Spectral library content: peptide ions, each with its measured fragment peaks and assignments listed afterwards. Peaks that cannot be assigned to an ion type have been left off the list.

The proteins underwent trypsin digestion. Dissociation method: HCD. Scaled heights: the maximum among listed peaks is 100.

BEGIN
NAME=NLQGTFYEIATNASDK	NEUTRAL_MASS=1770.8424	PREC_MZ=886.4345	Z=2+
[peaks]
200.139/100 <a2>
228.136/38 <b2>
349.171/18 <y3>
356.194/31 <b3>
420.204/18 <y4>
534.258/18 <y5>
635.299/42 <y6>
706.341/59 <y7>
819.432/34 <y8>
948.448/34 <y9>
1111.526/83 <y10>
1258.581/50 <y11>
1416.656/59 <y13>
END
Conf.: 0.99

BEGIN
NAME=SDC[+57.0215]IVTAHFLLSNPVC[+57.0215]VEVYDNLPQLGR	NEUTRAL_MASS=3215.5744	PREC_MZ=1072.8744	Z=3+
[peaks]
226.120/10 <internal-PQ>
232.141/25 <y2>
260.107/10 <internal-VC[+57.0215]>
357.160/13 <internal-PVC[+57.0215]>
363.099/17 <b3>
389.151/18 <internal-DC[+57.0215]I>
570.339/100 <y5>
683.409/8 <y6>
720.850/10 <b13-H2O(2+)>
778.379/16 <b14(2+)>
797.462/32 <y7>
912.489/30 <y8>
1031.456/11 <b9>
1075.560/71 <y9>
1144.548/26 <b10>
1174.621/36 <y10>
1257.622/24 <b11>
1286.651/22 <y11-NH3>
1287.651/23 <y11-NH3+i>
1303.666/38 <y11>
1402.716/22 <y12>
1440.673/22 <b13-H2O>
1441.680/26 <b13-NH3>
1458.721/41 <b13>
1562.762/42 <y13>
END
Conf.: 0.99

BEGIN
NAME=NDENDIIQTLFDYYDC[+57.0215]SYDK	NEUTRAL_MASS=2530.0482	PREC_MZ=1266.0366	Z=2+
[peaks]
230.077/81 <b2>
262.143/54 <y2>
341.109/42 <b3-H2O>
359.120/100 <b3>
512.237/41 <y4>
571.168/64 <b5-NH3>
588.193/65 <b5>
672.264/65 <y5>
673.275/88 <a6>
701.284/42 <b6>
787.301/64 <y6>
950.344/42 <y7>
1113.404/64 <y8>
1375.513/65 <y10>
1376.520/90 <y10+i>
1488.607/74 <y11>
1589.660/76 <y12>
1700.703/68 <y13-NH3>
1717.697/50 <y13>
1830.786/97 <y14>
END
Conf.: 0.99

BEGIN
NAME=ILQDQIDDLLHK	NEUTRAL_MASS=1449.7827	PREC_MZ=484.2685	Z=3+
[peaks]
199.181/100 <a2>
227.176/34 <b2>
266.163/23 <y2-H2O>
284.173/55 <y2>
357.178/22 <internal-LQD>
397.255/18 <y3>
510.347/15 <y4>
603.809/21 <y10-H2O(2+)>
604.309/30 <y10-NH3(2+)>
625.368/25 <y5>
722.388/12 <y6-H2O>
740.395/75 <y6>
853.481/35 <y7>
1096.570/25 <y9>
END
Conf.: 0.99